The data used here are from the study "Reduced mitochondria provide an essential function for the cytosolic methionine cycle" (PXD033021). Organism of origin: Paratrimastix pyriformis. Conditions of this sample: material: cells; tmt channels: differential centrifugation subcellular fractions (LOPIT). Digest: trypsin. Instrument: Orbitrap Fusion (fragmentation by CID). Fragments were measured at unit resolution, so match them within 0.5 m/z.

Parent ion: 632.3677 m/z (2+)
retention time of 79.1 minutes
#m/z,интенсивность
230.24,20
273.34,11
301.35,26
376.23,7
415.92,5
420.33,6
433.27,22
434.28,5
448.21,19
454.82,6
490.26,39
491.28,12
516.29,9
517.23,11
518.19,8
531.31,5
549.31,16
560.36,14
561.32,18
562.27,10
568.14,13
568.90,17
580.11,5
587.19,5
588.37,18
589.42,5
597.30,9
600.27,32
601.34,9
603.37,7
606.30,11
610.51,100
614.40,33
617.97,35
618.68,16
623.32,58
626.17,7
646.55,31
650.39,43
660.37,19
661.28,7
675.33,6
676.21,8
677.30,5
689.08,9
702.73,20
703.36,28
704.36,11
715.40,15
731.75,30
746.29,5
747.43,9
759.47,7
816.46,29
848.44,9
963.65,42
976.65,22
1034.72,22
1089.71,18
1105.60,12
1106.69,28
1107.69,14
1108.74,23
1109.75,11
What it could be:
1. [TMT6plex]-AFTTPTQLR	99%
PTMs: a TMT 6/10/11-plex tag on the N-terminus
Calculated mass: 1262.7186 Da
Explained intensity: 34%
Bond coverage: 8 of 8
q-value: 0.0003
Protein: Intraflagellar transport protein 22 (PAPYR_3346, A0ABQ8UUC7)
Taxon: Paratrimastix pyriformis
Neutral mass: 1262.721 Da
Residues the ladder does not order: none
Fragment assignments: 517.23 is y4; 614.40 is y5; 715.40 is y6; 816.46 is y7; 963.65 is y8; 301.35 is b1; 448.21 is b2; 549.31 is b3; 650.39 is b4; 747.43 is b5; 848.44 is b6; 976.65 is b7; 1089.71 is b8; 597.30 is y5-17; 531.31 is b3-18; 273.34 is a1; 420.33 is a2; 623.32 is precursor-18^2